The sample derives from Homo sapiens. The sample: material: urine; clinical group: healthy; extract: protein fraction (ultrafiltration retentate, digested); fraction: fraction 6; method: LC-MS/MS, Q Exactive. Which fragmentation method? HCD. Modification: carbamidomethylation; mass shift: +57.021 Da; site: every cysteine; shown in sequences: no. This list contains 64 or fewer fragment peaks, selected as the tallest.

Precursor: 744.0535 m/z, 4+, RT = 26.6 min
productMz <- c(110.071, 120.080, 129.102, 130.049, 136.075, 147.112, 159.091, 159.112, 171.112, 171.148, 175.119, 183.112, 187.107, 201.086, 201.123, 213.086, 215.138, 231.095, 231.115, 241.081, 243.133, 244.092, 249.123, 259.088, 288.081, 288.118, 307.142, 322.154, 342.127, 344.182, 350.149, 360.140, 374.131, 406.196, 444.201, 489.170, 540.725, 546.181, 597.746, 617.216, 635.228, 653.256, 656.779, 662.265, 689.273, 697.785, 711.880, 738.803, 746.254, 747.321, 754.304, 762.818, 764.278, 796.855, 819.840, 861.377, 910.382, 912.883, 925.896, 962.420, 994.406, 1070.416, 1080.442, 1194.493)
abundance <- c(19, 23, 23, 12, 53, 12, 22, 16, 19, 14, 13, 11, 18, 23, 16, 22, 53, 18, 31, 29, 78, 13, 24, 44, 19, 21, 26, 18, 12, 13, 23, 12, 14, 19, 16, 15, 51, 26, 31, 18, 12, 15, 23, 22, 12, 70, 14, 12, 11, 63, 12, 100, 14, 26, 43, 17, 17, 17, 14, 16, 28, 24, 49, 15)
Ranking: {"EFDDGAEETEEEVVAENPCQNHHCK": "confident"}
Modifications: only the fixed ones | Molecular formula: C120H177N35O50S2 | Theoretical neutral mass: 2972.1825 Da | Precursor error: +0.8 ppm | Backbone bonds with an ion: 13 of 24 | Species: Homo sapiens | Observed mass: 2972.185 Da | Stretches of unproven order: E1-A6, E8-E10, P18-H22
Peak assignments:
110.07: immonium H
120.08: immonium F
129.10: y(1)-H2O
147.11: y(1)
244.09: int(DGA)
249.12: a(2)
288.08: int(DDG)
307.14: y(2)
342.13: int(EET-H2O)
360.14: int(EET)
374.13: b(3)-H2O
444.20: y(3)
540.73: y(8)++
546.18: b(5)-H2O
597.75: y(9)++
617.22: b(6)-H2O
635.23: b(6)
653.26: y(10)-H2O++
662.27: y(10)++
689.27: y(11)-NH3++
697.79: y(11)++
738.80: y(12)-NH3++
746.25: b(7)-H2O
747.32: y(12)++
764.28: b(7)
796.86: y(13)++
861.38: y(14)++
925.90: y(15)++
1080.44: y(8)
1194.49: y(9)